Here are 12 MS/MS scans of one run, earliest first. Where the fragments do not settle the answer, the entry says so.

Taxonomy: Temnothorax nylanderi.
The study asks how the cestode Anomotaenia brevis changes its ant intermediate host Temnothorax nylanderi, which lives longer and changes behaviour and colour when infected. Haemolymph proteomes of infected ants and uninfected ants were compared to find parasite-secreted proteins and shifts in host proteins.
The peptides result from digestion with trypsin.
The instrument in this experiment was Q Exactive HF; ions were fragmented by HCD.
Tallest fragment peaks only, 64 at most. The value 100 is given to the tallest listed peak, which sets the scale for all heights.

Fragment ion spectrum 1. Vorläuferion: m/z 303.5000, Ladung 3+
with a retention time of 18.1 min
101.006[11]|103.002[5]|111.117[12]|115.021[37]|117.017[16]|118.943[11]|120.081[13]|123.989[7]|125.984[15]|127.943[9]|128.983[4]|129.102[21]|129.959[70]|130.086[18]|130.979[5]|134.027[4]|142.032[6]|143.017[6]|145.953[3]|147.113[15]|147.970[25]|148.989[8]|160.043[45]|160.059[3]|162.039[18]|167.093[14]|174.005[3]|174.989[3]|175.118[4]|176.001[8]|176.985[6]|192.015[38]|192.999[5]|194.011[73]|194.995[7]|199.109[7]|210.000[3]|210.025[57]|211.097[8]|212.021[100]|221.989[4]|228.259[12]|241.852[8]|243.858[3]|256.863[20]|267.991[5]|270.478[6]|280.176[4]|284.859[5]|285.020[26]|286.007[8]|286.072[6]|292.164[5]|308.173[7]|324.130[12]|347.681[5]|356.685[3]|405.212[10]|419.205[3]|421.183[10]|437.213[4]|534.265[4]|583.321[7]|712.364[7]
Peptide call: VPEH[Carbamidomethyl]IEK (35%) / VPEHIE[Carbamidomethyl]K (5%) / something unlisted (60%)
Neutral mass: 907.478 Da
Annotation for the first candidate:
* 129.10 = y1-H2O
* 130.09 = y1-NH3
* 147.11 = y1
* 270.48 = y6+++
* 292.16 = y4++
* 347.68 = y5-H2O++
* 356.69 = y5++
* 405.21 = y6++
* 583.32 = y4
* 712.36 = y5

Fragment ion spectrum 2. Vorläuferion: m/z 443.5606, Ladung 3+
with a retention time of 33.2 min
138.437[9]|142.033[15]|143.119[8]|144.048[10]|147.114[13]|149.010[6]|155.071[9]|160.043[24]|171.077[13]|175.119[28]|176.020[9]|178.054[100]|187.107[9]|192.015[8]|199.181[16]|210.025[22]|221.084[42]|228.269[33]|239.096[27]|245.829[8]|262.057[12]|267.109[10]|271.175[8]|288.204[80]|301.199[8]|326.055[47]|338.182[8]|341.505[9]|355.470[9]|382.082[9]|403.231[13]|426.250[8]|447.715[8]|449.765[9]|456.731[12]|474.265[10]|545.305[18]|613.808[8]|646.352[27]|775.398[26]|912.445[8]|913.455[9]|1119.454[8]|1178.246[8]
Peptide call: TNSLHETAADLR via the M+1 peak (99%)
Neutral mass: 1327.660 Da (M+1 peak)
Annotation:
* 175.12 = y1
* 271.18 = y2-NH3
* 288.20 = y2
* 338.18 = internal SLH
* 403.23 = y3
* 456.73 = y8++
* 474.27 = y4
* 545.31 = y5
* 613.81 = y11++
* 646.35 = y6
* 775.40 = y7

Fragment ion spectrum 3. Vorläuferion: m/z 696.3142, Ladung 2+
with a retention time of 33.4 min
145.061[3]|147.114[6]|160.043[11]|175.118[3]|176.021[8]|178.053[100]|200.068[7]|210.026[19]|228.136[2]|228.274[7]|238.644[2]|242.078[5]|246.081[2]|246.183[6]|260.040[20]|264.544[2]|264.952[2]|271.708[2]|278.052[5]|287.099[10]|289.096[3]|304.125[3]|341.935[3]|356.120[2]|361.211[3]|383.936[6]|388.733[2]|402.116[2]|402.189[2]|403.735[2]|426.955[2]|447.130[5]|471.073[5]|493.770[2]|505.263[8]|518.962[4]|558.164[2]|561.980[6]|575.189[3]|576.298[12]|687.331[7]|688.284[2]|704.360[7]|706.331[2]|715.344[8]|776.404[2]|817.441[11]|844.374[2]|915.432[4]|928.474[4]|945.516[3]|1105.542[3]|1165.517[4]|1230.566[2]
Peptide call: [Carbamidomethyl]-DNC[Carbamidomethyl]QLQAGSDVK (65%) / D[Carbamidomethyl]NC[Carbamidomethyl]QLQAGSDVK (5%) / something unlisted (30%)
Neutral mass: 1390.614 Da
Annotation for the first candidate:
* 145.06 = a1
* 147.11 = y1
* 246.18 = y2
* 287.10 = b2
* 361.21 = y3
* 447.13 = b3
* 505.26 = y5
* 558.16 = b4-NH3
* 575.19 = b4
* 576.30 = y6
* 687.33 = y7-NH3
* 688.28 = b5
* 704.36 = y7
* 817.44 = y8
* 928.47 = y9-NH3
* 945.52 = y9
* 1105.54 = y10

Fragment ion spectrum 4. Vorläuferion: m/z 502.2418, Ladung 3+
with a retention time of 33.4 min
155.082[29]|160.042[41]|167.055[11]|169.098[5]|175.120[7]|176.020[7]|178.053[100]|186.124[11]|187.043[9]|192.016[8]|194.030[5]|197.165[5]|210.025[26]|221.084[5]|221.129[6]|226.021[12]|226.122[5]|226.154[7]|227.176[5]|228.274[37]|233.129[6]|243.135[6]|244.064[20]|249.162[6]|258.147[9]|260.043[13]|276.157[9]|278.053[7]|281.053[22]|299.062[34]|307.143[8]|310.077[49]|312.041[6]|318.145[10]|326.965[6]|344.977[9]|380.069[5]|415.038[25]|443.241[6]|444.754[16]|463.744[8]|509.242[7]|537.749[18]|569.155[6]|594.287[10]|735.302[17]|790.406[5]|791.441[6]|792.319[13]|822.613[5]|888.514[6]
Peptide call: GPYLGPKPSDE[Carbamidomethyl]C[Carbamidomethyl]K (20%) / GPYLGPKPSD[Carbamidomethyl]EC[Carbamidomethyl]K (15%) / GPYLGPK[Carbamidomethyl]PSDEC[Carbamidomethyl]K (5%) / something unlisted (60%)
Neutral mass: 1503.704 Da
Annotation for the first candidate:
* 155.08 = b2
* 307.14 = y2
* 318.15 = b3
* 509.24 = y8++
* 537.75 = y9++
* 594.29 = y10++
* 792.32 = y6

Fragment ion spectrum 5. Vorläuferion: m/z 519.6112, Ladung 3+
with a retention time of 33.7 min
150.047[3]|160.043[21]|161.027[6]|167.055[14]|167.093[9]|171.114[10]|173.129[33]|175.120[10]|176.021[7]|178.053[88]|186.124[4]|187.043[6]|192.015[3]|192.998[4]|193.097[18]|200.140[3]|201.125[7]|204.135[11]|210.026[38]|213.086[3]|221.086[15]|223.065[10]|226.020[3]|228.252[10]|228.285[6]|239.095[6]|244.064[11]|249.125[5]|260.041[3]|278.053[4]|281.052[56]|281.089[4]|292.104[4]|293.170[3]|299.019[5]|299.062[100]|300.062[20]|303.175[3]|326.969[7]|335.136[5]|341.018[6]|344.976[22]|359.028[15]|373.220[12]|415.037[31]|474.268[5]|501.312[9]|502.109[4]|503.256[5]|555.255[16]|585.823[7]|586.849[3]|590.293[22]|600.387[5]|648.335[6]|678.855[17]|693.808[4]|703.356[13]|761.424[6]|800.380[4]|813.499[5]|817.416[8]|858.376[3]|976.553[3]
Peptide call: SLGEH[Carbamidomethyl]YNVVKPTR (40%) / something unlisted (60%)
Neutral mass: 1555.812 Da
Annotation:
* 173.13 = a2
* 175.12 = y1
* 201.13 = b2
* 373.22 = y3
* 501.31 = y4
* 585.82 = y9++
* 600.39 = y5
* 678.86 = y11++
* 813.50 = y7
* 858.38 = b7
* 976.55 = y8

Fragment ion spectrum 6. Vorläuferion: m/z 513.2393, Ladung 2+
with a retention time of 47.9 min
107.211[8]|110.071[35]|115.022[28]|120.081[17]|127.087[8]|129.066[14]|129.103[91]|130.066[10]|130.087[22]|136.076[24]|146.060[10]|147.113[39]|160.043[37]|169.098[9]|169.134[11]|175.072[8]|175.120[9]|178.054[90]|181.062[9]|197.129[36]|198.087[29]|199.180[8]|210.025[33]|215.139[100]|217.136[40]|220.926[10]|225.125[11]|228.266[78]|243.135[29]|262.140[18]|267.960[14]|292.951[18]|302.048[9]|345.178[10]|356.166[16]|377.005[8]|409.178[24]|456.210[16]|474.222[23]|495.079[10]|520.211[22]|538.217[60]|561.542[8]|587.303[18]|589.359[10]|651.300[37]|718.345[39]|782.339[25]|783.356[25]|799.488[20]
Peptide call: ELMIEM[Oxidation]DK via the M+1 peak (99%)
Neutral mass: 1024.464 Da (M+1 peak)
Annotation:
* 129.10 = y1-H2O
* 130.09 = y1-NH3
* 147.11 = y1
* 215.14 = a2
* 225.13 = b2-H2O
* 243.14 = b2
* 262.14 = y2
* 345.18 = y3-CH4SO
* 356.17 = b3-H2O
* 409.18 = y3
* 474.22 = y4-CH4SO
* 520.21 = y4-H2O
* 538.22 = y4
* 587.30 = y5-CH4SO
* 651.30 = y5
* 718.35 = y6-CH4SO
* 782.34 = y6

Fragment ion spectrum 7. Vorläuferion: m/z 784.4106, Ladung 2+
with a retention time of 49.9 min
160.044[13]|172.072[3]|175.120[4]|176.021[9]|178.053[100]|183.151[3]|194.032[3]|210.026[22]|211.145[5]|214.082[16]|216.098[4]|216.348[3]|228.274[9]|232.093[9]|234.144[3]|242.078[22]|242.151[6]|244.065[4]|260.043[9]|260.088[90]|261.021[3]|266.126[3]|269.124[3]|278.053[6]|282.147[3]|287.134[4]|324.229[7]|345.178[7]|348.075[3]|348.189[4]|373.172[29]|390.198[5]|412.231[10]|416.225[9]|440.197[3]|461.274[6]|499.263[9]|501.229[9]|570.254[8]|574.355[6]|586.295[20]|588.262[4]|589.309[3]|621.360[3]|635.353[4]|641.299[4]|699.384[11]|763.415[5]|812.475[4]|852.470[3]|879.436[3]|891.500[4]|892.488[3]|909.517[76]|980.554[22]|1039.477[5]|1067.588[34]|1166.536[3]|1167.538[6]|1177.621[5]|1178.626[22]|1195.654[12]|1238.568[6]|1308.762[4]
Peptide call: [Carbamidomethyl]-SDIQSAPLLSSHQK (70%) / something unlisted (30%)
Neutral mass: 1566.807 Da
Annotation:
* 183.15 = internal PL-CO
* 211.15 = internal PL
* 216.10 = internal QS
* 232.09 = a2
* 242.08 = b2-H2O
* 242.15 = internal IQ
* 260.09 = b2
* 266.13 = internal HQ
* 269.12 = internal QSA-H2O
* 287.13 = internal QSA
* 324.23 = internal PLL
* 345.18 = a3
* 373.17 = b3
* 412.23 = y3
* 499.26 = y4
* 501.23 = b4
* 570.25 = b5-H2O
* 586.30 = y5
* 588.26 = b5
* 635.35 = internal PLLSSH
* 699.38 = y6
* 891.50 = y8-H2O
* 892.49 = y8-NH3
* 909.52 = y8
* 980.55 = y9
* 1067.59 = y10
* 1178.63 = y11-NH3
* 1195.65 = y11

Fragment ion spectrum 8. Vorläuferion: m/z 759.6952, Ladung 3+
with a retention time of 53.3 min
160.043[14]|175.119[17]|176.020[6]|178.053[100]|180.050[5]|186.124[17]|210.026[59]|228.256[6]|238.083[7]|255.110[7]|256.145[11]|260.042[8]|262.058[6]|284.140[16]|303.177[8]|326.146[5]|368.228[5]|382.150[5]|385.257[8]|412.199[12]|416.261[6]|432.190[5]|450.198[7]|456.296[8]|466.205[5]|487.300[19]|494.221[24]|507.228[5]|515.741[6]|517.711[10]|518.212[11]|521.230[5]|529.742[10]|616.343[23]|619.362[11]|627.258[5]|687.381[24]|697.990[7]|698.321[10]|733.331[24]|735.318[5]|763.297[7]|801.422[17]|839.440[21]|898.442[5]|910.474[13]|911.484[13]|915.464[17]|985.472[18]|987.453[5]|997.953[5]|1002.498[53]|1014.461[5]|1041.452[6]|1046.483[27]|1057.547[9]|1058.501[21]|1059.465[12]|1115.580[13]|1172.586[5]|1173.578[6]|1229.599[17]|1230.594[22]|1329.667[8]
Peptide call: GKPSC[Carbamidomethyl]HSGHVGDFAGYYAPIR via the M+1 peak (99%)
Neutral mass: 2276.064 Da (M+1 peak)
Annotation:
* 175.12 = y1
* 186.12 = b2
* 368.23 = y3-NH3
* 385.26 = y3
* 456.30 = y4
* 466.21 = b9-NH3++
* 619.36 = y5
* 839.44 = y7
* 910.47 = y8
* 911.48 = y8 isotope
* 1057.55 = y9
* 1172.59 = y10
* 1229.60 = y11
* 1230.59 = y11 isotope

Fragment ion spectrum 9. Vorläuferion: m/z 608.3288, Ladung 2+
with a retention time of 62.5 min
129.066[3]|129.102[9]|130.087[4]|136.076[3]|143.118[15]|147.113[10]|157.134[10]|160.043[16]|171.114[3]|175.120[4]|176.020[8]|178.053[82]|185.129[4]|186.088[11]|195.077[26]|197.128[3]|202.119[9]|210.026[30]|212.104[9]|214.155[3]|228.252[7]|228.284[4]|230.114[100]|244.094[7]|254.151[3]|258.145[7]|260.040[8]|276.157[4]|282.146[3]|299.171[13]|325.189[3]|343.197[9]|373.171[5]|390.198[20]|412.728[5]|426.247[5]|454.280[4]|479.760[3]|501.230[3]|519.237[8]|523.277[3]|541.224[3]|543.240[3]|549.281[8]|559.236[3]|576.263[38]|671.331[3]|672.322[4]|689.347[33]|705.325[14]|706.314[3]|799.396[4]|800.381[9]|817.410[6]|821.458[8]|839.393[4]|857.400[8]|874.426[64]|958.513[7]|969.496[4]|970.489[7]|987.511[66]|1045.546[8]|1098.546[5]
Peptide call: no confident match
Neutral mass: 1214.643 Da

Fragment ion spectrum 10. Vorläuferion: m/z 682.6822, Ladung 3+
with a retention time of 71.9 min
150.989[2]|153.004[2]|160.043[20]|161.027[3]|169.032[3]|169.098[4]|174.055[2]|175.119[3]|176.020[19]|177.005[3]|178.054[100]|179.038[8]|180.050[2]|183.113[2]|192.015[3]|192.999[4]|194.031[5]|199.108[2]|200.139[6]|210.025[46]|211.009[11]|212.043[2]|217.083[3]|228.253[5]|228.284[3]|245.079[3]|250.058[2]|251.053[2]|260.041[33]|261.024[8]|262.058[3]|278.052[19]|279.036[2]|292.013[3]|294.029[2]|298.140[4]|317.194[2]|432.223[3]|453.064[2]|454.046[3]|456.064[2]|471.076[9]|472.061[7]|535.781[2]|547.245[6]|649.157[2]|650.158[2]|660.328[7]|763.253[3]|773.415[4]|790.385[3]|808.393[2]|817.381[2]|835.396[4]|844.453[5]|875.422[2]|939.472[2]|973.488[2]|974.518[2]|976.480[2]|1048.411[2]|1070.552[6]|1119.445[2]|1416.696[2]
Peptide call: PAPINHGSTTPEALLDDAAR (90%)
Error: +3.4 ppm
Neutral mass: 2045.025 Da
Annotation:
* 169.10 = b2
* 175.12 = y1
* 317.19 = y3
* 432.22 = y4
* 535.78 = y10++
* 547.25 = y5
* 660.33 = y6
* 773.42 = y7
* 844.45 = y8
* 875.42 = b9
* 939.47 = y18++
* 973.49 = y9
* 976.48 = b10
* 1070.55 = y10
* 1416.70 = y14

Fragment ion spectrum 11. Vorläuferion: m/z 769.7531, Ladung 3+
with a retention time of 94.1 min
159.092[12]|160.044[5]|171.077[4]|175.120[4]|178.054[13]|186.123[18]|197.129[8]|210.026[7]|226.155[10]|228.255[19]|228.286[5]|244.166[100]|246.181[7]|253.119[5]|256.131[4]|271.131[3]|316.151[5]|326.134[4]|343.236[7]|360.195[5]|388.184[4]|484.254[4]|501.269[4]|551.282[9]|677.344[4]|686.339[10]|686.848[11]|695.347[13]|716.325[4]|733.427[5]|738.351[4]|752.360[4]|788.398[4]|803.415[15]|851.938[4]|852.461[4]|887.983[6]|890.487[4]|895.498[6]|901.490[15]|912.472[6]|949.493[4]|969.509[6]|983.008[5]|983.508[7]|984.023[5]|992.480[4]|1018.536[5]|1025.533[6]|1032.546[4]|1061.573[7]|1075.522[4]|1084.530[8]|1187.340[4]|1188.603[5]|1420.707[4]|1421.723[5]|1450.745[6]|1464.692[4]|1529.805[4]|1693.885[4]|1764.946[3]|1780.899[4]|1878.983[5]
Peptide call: [Carbamidomethyl]-KSDILYLFDRPAEPVYVPK (50%) / K[Carbamidomethyl]SDILYLFDRPAEPVYVPK (40%)
Neutral mass: 2306.237 Da
Annotation for the first candidate:
* 186.12 = b1
* 226.16 = y2-H2O
* 244.17 = y2
* 256.13 = b2-NH3
* 316.15 = internal SDI
* 343.24 = y3
* 388.18 = b3
* 501.27 = b4
* 803.42 = b13++
* 851.94 = b14++
* 890.49 = b7
* 901.49 = b15++
* 983.01 = b16++
* 983.51 = b16++ isotope
* 1032.55 = b17++
* 1061.57 = y18++
* 1693.89 = y14

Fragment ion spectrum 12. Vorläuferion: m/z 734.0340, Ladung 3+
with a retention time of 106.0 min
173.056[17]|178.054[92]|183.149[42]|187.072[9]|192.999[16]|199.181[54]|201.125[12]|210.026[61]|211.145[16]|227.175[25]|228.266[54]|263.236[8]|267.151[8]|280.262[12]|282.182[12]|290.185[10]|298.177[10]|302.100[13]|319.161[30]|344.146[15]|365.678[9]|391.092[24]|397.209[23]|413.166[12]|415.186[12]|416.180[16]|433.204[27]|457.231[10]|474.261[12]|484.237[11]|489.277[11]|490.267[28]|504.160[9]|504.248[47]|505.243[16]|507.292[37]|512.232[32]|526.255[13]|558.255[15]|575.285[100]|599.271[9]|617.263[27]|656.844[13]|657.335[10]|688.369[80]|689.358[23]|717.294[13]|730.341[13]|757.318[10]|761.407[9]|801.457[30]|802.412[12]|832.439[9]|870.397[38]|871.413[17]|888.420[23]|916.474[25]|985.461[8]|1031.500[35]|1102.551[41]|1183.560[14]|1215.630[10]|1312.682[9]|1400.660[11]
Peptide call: LIDDC[Carbamidomethyl]IASPLADDLLAANGN[Deamidated]K (90%)
Error: +3.3 ppm
Neutral mass: 2199.080 Da
Annotation:
* 173.06 = internal GN[Deamidated]
* 183.15 = internal PL-CO
* 187.07 = internal AD
* 199.18 = a2
* 211.15 = internal PL
* 227.18 = b2
* 282.18 = internal PLA
* 298.18 = internal SPL
* 302.10 = internal ADD
* 319.16 = y3
* 344.15 = internal IDD
* 391.09 = internal DDC[Carbamidomethyl]
* 397.21 = internal PLAD
* 415.19 = internal LADD
* 416.18 = y4-NH3
* 433.20 = y4
* 457.23 = b4
* 504.25 = y5
* 558.26 = y6-NH3
* 575.29 = y6
* 617.26 = b5
* 656.84 = y13++
* 688.37 = y7
* 730.34 = b6
* 801.46 = y8
* 870.40 = b8-H2O
* 888.42 = b8
* 916.47 = y9
* 985.46 = b9
* 1031.50 = y10
* 1102.55 = y11
* 1215.63 = y12
* 1312.68 = y13